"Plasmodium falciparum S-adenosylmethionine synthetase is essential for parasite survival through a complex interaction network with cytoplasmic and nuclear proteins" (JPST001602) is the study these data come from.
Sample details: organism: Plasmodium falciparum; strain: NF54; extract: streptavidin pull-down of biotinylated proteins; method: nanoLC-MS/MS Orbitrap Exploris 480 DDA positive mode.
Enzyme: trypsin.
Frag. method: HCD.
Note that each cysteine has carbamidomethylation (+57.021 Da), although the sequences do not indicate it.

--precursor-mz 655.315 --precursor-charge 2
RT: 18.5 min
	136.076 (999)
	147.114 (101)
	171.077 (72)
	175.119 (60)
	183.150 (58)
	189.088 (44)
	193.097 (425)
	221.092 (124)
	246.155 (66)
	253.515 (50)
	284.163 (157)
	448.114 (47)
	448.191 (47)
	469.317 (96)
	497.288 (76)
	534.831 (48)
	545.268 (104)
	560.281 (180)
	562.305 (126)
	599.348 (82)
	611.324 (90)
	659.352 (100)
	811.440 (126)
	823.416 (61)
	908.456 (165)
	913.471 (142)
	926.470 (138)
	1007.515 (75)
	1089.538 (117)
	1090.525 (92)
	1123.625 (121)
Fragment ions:
ion	m/z
y1	147.114
y4	497.288
y5	611.324
y7	811.440
y8	926.470
y9	1089.538
y9^2	545.268
b2	221.092
y8-18	908.456
a2	193.097
Y immonium	136.076
Potential peptides: {"GYYDSINHNVK": 0.99}
Mods: none
Bonds covered: 6 of 10
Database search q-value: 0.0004
Precursor neutral mass: 1308.615 Da
Stretches of unproven order: G1-Y2, S5-I6, H8-V10